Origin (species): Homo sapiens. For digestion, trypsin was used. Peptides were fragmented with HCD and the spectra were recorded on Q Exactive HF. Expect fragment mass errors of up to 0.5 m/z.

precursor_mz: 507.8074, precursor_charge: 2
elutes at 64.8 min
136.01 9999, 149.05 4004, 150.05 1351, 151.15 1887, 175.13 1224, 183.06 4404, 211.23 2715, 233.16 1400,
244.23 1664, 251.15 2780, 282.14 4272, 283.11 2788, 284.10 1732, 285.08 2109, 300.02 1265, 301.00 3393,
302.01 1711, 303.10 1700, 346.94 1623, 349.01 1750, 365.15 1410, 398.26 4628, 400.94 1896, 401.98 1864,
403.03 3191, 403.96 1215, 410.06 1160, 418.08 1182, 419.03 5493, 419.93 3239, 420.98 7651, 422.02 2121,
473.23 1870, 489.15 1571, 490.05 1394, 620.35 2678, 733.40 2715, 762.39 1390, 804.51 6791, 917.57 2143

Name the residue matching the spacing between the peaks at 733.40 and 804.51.
The gap comes to 71.11. The residue that fits is alanine (A), residue mass 71.04.

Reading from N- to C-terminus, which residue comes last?
Residue: arginine (R).

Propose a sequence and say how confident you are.
PLALFALNR (secure, 99%)

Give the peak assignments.
y1 175.13, y4 473.23, y5 620.35, y6 733.40, y7 804.51, y7^2+ 403.03, y8 917.57, b2 211.23, b3 282.14, a2 183.06